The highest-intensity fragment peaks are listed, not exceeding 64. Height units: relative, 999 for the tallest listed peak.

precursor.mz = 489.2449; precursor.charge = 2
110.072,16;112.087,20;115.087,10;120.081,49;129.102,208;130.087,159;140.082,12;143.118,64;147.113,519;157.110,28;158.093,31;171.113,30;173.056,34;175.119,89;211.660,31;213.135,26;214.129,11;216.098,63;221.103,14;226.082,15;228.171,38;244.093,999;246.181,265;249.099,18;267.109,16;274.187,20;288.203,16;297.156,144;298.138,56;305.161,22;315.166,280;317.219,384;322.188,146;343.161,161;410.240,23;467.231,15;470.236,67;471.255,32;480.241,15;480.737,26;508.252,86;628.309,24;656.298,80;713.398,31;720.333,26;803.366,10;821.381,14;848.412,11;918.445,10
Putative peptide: RTPDGEFR (90%)
Modified residues: none | Chemical formula: C41H64N14O14 | Monoisotopic mass: 976.4726 Da | Mass error: +2.7 ppm | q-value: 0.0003 | Taxon: Bacillus subtilis
Peak assignments: 112.09 [immonium R-NH3] | 120.08 [immonium F] | 157.11 [y1-H2O] | 158.09 [y1-NH3] | 175.12 [y1] | 305.16 [y2-NH3] | 322.19 [y2] | 470.24 [b4] | 480.24 [precursor-H2O(2+)] | 508.25 [y4] | 628.31 [a6] | 656.30 [b6] | 720.33 [y6] | 803.37 [b7] | 821.38 [y7]

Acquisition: The sample comes from Bacillus subtilis subsp. subtilis str. 168. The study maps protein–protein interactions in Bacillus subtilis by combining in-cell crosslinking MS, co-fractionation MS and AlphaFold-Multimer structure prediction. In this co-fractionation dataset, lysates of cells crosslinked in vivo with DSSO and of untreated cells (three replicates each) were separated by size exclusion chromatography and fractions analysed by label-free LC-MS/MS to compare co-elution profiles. Experimental condition: strain: 168. Proteins were digested with trypsin. The instrument was Q Exactive.